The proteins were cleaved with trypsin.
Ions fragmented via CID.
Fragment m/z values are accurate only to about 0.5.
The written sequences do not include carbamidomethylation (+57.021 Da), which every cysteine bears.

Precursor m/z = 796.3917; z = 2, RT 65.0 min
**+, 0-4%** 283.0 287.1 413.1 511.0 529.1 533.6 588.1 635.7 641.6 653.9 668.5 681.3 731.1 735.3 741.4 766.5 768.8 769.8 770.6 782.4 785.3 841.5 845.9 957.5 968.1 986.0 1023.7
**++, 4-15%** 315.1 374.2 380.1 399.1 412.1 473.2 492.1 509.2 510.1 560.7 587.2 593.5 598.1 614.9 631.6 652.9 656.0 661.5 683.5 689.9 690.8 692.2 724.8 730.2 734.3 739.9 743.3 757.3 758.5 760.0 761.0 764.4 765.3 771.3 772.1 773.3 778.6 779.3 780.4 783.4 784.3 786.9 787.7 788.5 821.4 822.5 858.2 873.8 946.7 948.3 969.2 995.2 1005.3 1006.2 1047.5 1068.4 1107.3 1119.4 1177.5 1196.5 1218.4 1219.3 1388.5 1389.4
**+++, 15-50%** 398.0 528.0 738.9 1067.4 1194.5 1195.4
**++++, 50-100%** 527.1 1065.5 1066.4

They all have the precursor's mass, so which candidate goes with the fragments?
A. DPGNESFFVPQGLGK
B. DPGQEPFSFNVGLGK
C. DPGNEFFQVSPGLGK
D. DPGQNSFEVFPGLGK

It is B, DPGQEPFSFNVGLGK.

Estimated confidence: high, 99%
Fragment annotation: y4 (374.2), b4-H2O (380.1), b4 (398.0), b4 M+1 (399.1), y5 (473.2), b5-H2O (509.2), b5-NH3 (510.1), b5-NH3 M+1 (511.0), b5 (527.1), b5 M+1 (528.0), y6 (587.2), y6 M+1 (588.1), y13(2+) (690.8), y7 (734.3), y14(2+) (738.9), a7 (743.3), b7 (771.3), y8 (821.4), b8 (858.2), b9 (1005.3), y10-H2O (1047.5), y10 (1065.5), y10 M+1 (1066.4), b10 (1119.4), y11-NH3 (1177.5), y11 (1194.5), y11 M+1 (1195.4), b11 (1218.4), b11 M+1 (1219.3), b13 (1388.5), b13 M+1 (1389.4)